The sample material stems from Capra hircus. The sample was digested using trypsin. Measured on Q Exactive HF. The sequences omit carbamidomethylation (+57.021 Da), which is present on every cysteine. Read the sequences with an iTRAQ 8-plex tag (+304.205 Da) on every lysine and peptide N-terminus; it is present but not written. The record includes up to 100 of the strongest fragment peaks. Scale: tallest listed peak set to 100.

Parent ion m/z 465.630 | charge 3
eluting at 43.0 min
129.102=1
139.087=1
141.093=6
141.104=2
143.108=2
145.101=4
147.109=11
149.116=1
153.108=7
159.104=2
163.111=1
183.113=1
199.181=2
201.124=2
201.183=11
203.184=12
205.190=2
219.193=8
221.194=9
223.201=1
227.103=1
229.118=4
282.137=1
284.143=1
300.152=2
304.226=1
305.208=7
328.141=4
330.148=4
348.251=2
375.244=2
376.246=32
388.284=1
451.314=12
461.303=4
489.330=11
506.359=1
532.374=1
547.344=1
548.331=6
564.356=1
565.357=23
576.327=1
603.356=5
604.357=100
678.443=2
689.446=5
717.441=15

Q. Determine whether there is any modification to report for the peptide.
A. No, there is none to report.

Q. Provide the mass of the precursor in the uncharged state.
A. 1393.868 Da; that is (m/z − 1.00728) times 3.

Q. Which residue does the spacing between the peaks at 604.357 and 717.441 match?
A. The peaks are 113.084 apart, matching leucine or isoleucine (L/I) with residue mass 113.084.

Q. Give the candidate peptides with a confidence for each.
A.
1. ALDLINK, secure

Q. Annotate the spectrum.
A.
201.12 → int(LD-CO)
229.12 → int(LD)
305.21 → tag ion
348.25 → a1
376.25 → b1
451.31 → y1
489.33 → b2
547.34 → y2-H2O
548.33 → y2-NH3
565.36 → y2
604.36 → b3
678.44 → y3
689.45 → a4
717.44 → b4

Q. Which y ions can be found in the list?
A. y1, y2 and y3.

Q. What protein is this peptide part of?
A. Histidine-rich glycoprotein (A0A8C2PDK0), residues 58 to 64; the same sequence is also encoded elsewhere (other genes: 1).

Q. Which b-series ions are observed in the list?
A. b1, b2, b3 and b4.